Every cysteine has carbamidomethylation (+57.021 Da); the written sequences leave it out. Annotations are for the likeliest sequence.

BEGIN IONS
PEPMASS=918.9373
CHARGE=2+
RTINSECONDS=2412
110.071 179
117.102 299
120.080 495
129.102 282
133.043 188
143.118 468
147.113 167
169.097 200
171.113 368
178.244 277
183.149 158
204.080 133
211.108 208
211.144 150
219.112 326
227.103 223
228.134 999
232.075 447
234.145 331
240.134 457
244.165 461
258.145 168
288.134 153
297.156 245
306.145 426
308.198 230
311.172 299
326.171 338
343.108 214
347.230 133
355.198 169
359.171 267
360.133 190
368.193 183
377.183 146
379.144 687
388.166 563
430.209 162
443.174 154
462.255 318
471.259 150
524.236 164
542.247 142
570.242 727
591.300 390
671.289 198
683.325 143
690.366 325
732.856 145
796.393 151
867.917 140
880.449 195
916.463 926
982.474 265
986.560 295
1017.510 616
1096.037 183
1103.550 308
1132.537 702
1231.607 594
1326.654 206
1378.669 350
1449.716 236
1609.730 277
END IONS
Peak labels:
  120.080 F immonium
  129.102 y_1-H2O
  133.043 C(cam) immonium
  147.113 y_1
  211.108 b_2-NH3
  228.134 b_2
  234.145 y_2
  326.171 int(PEV)
  347.230 y_3
  360.133 int(QCA)
  379.144 int(CAF)
  388.166 b_3
  443.174 int(DTPE)
  462.255 y_4
  570.242 int(PEVED)
  591.300 y_5
  683.325 int(PEVEDI)
  690.366 y_6
  916.463 y_8
  1017.510 y_9
  1132.537 y_10
  1231.607 y_11
  1378.669 y_12
  1449.716 y_13
  1609.730 y_14
Likeliest peptide: VQCAFVDTPEVEDISK
Assignment confidence: 99%
Modified residues: only the fixed ones; Calculated monoisotopic mass: 1835.8611 Da; Bond coverage: 13 of 15; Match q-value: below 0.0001; Precursor neutral mass: 1835.860 Da

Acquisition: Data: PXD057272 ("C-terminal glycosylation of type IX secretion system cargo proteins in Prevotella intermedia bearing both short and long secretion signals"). Source species: Prevotella intermedia ATCC 25611 = DSM 20706. Conditions of this sample: strain: ATCC 25611; medium: brain-heart infusion and tryptic soy broth with hemin, vitamin K and cysteine; time: 24 h growth. The protein sample was treated with trypsin for digestion. Analysis was carried out on Orbitrap Fusion Lumos.